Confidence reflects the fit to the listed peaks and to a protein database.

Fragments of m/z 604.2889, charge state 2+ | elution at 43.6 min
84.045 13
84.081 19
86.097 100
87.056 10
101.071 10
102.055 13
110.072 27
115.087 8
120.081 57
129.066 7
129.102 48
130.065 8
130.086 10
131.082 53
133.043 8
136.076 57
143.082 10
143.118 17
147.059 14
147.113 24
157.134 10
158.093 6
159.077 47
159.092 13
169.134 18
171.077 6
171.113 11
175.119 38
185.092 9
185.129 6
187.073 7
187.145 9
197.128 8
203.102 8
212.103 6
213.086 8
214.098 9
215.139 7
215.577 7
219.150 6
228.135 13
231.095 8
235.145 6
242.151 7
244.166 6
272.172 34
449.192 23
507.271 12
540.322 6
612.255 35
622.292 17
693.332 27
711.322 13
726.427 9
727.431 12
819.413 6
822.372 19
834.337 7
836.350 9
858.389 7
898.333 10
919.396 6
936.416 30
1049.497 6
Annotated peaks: y1 175.119, y4 507.271, y5 622.292, y6 693.332, y7 822.372, y8 936.416, y9 1049.497, b2 159.077, y1-NH3 158.093, y8-NH3 919.396, a2 131.082, a3 244.166, Imm-E-H2O 84.045, Imm-L/I 86.097, Imm-N 87.056, Imm-E 102.055, Imm-F 120.081
Candidate: SALNEADNAFR (almost certain)
Mods: none
Chemical formula: C50H78N16O19
Calculated monoisotopic mass: 1206.5629 Da
Precursor mass error: +0.3 ppm
Matched intensity: 43%
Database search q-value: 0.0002
Neutral mass: 1206.563 Da

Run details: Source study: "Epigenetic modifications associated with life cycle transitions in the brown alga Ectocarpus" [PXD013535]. The sample comes from Ectocarpus siliculosus. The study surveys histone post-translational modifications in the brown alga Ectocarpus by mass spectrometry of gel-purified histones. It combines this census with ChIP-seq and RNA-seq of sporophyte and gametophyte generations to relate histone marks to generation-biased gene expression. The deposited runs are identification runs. Conditions of this sample: strain: Ec32; material: histones from isolated nuclei; extract: acid-extracted histones, SDS-PAGE gel band, protease digest. Enzymatic digestion was performed using trypsin. MS instrument: Q Exactive HF-X | fragmentation: HCD.